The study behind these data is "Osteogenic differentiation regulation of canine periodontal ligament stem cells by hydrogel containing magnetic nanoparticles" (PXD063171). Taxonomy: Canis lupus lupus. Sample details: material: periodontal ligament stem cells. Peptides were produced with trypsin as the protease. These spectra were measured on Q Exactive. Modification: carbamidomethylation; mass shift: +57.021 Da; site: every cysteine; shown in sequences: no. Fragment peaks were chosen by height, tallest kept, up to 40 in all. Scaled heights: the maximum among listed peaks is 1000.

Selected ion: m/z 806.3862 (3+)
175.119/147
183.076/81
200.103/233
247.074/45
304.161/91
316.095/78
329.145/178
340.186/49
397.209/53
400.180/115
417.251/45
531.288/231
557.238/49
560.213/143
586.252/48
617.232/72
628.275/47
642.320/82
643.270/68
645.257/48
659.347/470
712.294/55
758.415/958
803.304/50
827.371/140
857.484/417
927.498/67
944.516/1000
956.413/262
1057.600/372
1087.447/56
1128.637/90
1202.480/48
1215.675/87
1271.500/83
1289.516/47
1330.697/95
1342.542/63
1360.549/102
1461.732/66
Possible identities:
- AQEACGPLEMDSALSVVQNLER (very strong)
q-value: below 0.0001 | Source protein: Talin 1 (TLN1, A0A8C0SER8) | Protein's organism: Canis lupus | Neutral mass: 2416.137 Da
Matched peaks: 944.516 y8, 758.415 y6, 659.347 y5, 857.484 y7, 1057.600 y9, 956.413 b9, 200.103 b2, 531.288 y4, 329.145 b3, 175.119 y1, 560.213 b5, 827.371 b8, 400.180 b4, 1360.549 b13, 1330.697 y12, 304.161 y2, 1128.637 y10, 1215.675 y11, 1271.500 b12-H2O, 642.320 y5-NH3, 183.076 b2-NH3, 617.232 b6, 1461.732 y13, 1342.542 b13-H2O, 1087.447 b10, 397.209 internal-GPLE, 340.186 internal-PLE, 1202.480 b11, 586.252 internal-PLEMD, 1289.516 b12, 247.074 internal-MD